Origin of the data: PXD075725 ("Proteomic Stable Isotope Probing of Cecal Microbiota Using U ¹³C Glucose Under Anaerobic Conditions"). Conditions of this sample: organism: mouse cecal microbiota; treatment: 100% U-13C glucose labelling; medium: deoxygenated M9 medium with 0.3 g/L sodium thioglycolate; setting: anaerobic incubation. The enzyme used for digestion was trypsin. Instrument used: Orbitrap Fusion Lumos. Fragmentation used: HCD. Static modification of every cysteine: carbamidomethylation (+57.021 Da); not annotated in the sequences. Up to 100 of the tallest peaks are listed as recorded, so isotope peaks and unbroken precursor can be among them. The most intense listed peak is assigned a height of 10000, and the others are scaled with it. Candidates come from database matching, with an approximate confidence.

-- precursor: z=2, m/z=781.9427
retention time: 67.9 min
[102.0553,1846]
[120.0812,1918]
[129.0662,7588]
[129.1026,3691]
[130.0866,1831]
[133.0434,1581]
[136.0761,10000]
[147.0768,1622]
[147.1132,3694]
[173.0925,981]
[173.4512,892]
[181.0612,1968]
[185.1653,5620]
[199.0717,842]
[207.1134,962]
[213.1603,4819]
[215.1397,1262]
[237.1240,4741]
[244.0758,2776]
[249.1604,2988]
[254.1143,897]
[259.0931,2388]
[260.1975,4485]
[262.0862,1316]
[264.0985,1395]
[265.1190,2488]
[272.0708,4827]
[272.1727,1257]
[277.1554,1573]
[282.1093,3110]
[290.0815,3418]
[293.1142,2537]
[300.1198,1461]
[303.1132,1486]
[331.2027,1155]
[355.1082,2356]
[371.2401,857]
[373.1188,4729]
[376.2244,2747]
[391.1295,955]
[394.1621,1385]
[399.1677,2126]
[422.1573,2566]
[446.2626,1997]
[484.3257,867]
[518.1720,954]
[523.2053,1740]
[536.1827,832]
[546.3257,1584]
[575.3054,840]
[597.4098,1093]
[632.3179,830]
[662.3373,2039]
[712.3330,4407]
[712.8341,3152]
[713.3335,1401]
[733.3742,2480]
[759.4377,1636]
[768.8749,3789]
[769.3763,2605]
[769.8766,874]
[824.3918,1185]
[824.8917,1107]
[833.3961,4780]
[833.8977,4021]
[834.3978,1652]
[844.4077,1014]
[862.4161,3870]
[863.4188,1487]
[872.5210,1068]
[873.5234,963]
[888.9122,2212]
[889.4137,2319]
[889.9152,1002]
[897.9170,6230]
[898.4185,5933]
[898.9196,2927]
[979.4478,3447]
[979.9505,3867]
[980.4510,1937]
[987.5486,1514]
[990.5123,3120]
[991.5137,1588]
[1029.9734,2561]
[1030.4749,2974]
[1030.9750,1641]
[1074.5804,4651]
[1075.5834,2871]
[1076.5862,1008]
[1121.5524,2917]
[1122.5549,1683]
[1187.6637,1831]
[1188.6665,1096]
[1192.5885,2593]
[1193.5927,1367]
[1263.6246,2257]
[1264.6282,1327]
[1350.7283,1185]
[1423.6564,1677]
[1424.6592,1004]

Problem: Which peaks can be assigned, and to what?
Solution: y1-H2O at 129.1026, y1-NH3 at 130.0866, immonium Y at 136.0761, y1 at 147.1132, a2 at 185.1653, b2 at 213.1603, y2 at 260.1975, b3 at 376.2244, y5 at 546.3257, y7 at 759.4377, y8 at 872.5210, y9 at 987.5486, y10 at 1074.5804, y10 isotope at 1075.5834, y10 2nd isotope at 1076.5862, y11 at 1187.6637, y11 isotope at 1188.6665, y12 at 1350.7283

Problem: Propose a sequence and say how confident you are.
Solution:
1. VLYLSDLNVTNAIK (prob. 0.99)
Likely co-fragmented peptide: LTNEHGEDLTDDEFELLVPR [z=3] - b2 at 215.1397, y2 at 272.1727, y3 at 371.2401, y4 at 484.3257, y5 at 597.4098, y7 at 873.5234